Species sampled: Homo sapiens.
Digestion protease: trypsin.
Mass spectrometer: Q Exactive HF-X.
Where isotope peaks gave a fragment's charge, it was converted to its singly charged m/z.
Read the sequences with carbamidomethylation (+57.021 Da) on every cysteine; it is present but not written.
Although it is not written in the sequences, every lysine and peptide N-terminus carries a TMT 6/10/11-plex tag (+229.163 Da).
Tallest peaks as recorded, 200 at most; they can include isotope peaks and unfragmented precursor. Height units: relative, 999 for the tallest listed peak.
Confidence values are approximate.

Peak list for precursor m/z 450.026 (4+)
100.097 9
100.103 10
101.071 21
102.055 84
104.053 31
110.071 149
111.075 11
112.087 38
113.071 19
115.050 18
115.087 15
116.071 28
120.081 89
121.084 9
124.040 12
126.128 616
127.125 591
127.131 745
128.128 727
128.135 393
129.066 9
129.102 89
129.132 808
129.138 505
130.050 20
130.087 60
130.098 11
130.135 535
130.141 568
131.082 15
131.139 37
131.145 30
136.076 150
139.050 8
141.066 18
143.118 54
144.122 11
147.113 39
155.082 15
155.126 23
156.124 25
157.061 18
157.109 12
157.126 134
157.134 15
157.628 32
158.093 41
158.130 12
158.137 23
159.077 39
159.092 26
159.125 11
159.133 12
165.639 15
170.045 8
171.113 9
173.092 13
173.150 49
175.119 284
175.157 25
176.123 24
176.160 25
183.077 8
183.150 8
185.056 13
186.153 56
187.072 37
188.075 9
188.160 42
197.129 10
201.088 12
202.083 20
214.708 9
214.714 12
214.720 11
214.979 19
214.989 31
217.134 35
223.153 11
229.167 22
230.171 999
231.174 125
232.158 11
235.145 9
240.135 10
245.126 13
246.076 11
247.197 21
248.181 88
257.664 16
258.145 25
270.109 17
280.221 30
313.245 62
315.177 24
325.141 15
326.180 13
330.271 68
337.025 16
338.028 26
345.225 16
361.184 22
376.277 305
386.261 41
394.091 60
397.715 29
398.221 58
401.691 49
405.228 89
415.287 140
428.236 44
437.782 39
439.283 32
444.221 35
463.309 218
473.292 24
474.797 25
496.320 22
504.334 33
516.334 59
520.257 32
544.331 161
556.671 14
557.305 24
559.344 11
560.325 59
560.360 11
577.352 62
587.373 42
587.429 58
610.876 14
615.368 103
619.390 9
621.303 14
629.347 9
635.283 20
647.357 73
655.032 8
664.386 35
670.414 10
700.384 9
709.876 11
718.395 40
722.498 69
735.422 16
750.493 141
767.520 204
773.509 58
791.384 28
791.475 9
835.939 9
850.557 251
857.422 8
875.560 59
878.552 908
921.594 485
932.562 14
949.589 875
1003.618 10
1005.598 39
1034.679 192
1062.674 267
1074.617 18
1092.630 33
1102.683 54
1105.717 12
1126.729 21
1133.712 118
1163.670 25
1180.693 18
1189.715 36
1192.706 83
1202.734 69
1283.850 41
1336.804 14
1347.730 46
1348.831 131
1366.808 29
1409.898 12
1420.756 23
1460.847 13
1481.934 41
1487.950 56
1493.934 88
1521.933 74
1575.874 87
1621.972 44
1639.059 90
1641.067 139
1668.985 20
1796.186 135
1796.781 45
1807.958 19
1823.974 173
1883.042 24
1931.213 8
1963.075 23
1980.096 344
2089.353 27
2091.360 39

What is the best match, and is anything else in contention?
KYQAIASNSK
Conf.: confident

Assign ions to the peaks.
Q immonium 101.07, tag reporter 126.13, tag reporter 127.13, tag reporter 127.13, tag reporter 128.13, tag reporter 128.14, tag reporter 129.13, tag reporter 129.14, tag reporter 130.14, tag reporter 130.14, tag reporter 131.14, tag reporter 131.15, Y immonium 136.08, y2-H2O++ 223.15, intact tag 230.17, intact tag iso1 231.17, y2++ 232.16, y1 376.28, y2 463.31, y3-H2O 559.34, y3-NH3 560.33, y3 577.35, b1 587.43, b7++ 610.88, y4-NH3 647.36, y4 664.39, y5-NH3 718.40, a2 722.50, y5 735.42, b2 750.49, a3 850.56, b3 878.55, a4 921.59, b4-NH3 932.56, b4 949.59, a5 1034.68, b5 1062.67, a6 1105.72, b6 1133.71, b7-H2O 1202.73

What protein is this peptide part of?
Erlin-1 (ERLIN1, O75477), residues 287 to 296.